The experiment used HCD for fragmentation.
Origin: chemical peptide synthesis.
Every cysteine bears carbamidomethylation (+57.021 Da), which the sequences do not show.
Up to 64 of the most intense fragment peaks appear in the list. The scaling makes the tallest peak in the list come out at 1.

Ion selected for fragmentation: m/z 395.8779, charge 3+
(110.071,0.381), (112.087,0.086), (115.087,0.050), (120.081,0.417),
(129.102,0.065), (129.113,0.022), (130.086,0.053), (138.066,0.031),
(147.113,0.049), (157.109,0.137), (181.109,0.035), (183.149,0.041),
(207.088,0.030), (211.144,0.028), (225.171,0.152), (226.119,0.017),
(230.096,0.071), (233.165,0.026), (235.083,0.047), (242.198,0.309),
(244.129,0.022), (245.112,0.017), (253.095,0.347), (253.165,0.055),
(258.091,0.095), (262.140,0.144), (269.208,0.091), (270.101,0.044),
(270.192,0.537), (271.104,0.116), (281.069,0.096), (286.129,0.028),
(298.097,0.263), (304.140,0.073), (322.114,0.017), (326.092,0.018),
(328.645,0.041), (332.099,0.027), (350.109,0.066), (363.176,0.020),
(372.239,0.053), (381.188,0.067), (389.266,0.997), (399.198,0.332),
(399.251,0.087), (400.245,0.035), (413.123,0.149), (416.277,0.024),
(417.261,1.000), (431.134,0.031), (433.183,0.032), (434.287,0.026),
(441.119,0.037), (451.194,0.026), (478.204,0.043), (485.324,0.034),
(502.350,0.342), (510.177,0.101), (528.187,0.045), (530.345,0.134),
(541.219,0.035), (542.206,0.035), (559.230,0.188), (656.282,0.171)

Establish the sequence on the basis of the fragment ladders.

Precursor m/z 395.8779 at 3+ works out to 1184.612 Da neutral mass.

The y ions, taken from the C-terminus, build up from water plus a proton (19.018):
y1 147.113: +128.095 = K
y2 262.140: +115.027 = D
y3 399.198: +137.058 = H
y4 559.230: +160.032 = C(+57.02)
y5 656.282: +97.052 = P
MH+ exceeds the last y ion by 529.34, corresponding to a stretch of undetermined residues

b series, reading in from the N-terminus, initial value a proton (1.007):
b2 270.192: +269.185 = a gap that fits L/I + R (order open)
b3 417.261: +147.069 = F
b4 530.345: +113.084 = L/I

Together the steps give <269.185>FLPCHDK, with each open stretch written as its mass. Leu and Ile weigh the same, so both are written L.

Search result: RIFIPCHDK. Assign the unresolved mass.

- RI: calculated 269.185, observed 269.185
Calculated mass 1184.612 Da; observed 1184.612 Da.

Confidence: 0.99
Ion assignments: 147.113 -> y1 | 262.140 -> y2 | 399.198 -> y3 | 559.230 -> y4 | 656.282 -> y5 | 328.645 -> y5++ | 270.192 -> b2 | 417.261 -> b3 | 530.345 -> b4 | 129.102 -> y1-H2O | 130.086 -> y1-NH3 | 244.129 -> y2-H2O | 245.112 -> y2-NH3 | 381.188 -> y3-H2O | 541.219 -> y4-H2O | 542.206 -> y4-NH3 | 253.165 -> b2-NH3 | 399.251 -> b3-H2O | 129.113 -> a1 | 242.198 -> a2 | 389.266 -> a3 | 502.350 -> a4 | 183.149 -> internal IP-CO | 211.144 -> internal IP | 230.096 -> internal PC-CO | 253.095 -> internal HD | 258.091 -> internal PC | 270.101 -> internal CH-CO | 298.097 -> internal CH | 413.123 -> internal CHD | 510.177 -> internal PCHD | 110.071 -> immonium H | 112.087 -> immonium R-NH3 | 120.081 -> immonium F